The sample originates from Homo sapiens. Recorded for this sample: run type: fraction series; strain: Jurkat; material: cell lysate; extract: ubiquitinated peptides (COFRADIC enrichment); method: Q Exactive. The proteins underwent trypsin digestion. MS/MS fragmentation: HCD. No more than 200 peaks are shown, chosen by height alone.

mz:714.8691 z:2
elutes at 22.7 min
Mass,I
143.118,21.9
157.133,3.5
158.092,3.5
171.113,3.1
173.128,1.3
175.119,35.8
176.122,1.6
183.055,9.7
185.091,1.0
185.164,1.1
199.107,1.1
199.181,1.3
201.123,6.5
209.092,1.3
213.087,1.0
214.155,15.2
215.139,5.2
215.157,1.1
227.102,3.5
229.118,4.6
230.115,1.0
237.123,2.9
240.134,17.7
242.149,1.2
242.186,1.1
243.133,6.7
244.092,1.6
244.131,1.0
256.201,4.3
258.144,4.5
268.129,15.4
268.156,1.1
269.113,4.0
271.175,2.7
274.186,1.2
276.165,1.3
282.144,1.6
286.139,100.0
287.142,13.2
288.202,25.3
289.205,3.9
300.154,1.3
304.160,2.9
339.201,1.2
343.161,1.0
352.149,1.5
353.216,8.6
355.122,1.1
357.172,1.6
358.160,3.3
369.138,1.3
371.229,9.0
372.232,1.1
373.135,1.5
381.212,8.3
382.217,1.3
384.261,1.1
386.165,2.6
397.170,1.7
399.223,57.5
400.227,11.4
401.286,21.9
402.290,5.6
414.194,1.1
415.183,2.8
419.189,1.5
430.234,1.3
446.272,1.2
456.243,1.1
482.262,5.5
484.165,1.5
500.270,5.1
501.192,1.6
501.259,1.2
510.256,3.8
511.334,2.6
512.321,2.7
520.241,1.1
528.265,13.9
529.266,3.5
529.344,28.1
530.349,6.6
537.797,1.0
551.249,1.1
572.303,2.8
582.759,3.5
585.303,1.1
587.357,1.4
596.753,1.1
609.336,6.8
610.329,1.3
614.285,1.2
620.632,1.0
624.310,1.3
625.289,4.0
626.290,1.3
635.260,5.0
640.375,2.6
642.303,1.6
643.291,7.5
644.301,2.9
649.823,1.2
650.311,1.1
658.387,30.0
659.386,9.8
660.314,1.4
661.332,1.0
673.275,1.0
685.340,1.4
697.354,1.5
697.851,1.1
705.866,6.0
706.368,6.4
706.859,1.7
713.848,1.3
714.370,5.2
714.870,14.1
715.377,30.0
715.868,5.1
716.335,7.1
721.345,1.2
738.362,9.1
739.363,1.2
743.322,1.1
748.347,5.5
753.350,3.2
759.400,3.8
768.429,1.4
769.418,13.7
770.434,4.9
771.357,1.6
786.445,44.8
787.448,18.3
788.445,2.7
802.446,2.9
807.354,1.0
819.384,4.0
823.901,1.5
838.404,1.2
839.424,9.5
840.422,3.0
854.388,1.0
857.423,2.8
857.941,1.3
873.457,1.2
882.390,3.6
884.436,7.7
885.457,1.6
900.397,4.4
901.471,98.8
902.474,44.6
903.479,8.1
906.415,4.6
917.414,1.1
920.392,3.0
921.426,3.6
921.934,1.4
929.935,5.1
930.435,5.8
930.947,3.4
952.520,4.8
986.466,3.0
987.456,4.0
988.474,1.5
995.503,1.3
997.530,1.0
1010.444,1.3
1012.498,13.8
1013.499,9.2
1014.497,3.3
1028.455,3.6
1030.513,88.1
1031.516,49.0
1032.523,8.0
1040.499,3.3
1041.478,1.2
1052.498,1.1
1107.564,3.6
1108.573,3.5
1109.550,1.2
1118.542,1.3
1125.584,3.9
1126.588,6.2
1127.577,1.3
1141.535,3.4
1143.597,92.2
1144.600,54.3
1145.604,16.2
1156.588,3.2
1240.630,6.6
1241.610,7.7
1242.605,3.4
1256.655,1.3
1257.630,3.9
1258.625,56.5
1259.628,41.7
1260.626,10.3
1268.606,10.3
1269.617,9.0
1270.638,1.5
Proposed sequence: [Acetyl]-KDLEDQEQLLR (0.99)
Precursor error: -1.4 ppm; Intensity explained: 77%; Residues whose order the peaks leave open: none
Annotated peaks:
- a(1), 143.118
- y(1)-NH3, 158.092
- b(1), 171.113
- y(1), 175.119
- y(1) M+1, 176.122
- internal-DL-CO, 201.123
- internal-QL-CO, 214.155
- internal-LE-CO, 215.139
- internal-QL-CO M+1, 215.157
- internal-DL, 229.118
- internal-QL, 242.149
- internal-LE, 243.133
- internal-DQ, 244.092
- a(2), 258.144
- b(2)-H2O, 268.129
- b(2)-NH3, 269.113
- y(2)-NH3, 271.175
- b(2), 286.139
- b(2) M+1, 287.142
- y(2), 288.202
- y(2) M+1, 289.205
- internal-EDQ-H2O, 355.122
- internal-DLE, 358.160
- a(3), 371.229
- a(3) M+1, 372.232
- internal-EDQ, 373.135
- b(3)-H2O, 381.212
- b(3)-H2O M+1, 382.217
- y(3)-NH3, 384.261
- internal-QEQ, 386.165
- b(3), 399.223
- b(3) M+1, 400.227
- y(3), 401.286
- y(3) M+1, 402.290
- a(4), 500.270
- internal-DQEQ, 501.192
- b(4)-H2O, 510.256
- y(4)-H2O, 511.334
- y(4)-NH3, 512.321
- b(4), 528.265
- b(4) M+1, 529.266
- y(4), 529.344
- y(4) M+1, 530.349
- y(9)(2+), 572.303
- y(5)-H2O, 640.375
- b(5), 643.291
- y(5), 658.387
- y(5) M+1, 659.386
- precursor-H2O(2+), 705.866
- precursor-H2O(2+) M+1, 706.368
- precursor(2+), 714.870
- y(6)-H2O, 768.429
- y(6)-NH3, 769.418
- b(6), 771.357
- y(6), 786.445
- y(6) M+1, 787.448
- y(6) M+2, 788.445
- b(7)-H2O, 882.390
- b(7), 900.397
- y(7), 901.471
- y(7) M+1, 902.474
- y(7) M+2, 903.479
- b(8)-H2O, 1010.444
- y(8)-H2O, 1012.498
- y(8)-H2O M+1, 1013.499
- y(8)-H2O M+2, 1014.497
- b(8), 1028.455
- y(8), 1030.513
- y(8) M+1, 1031.516
- y(8) M+2, 1032.523
- y(9)-H2O, 1125.584
- b(9), 1141.535
- y(9), 1143.597
- y(9) M+1, 1144.600
- y(9) M+2, 1145.604
- y(10), 1258.625
- y(10) M+1, 1259.628
- y(10) M+2, 1260.626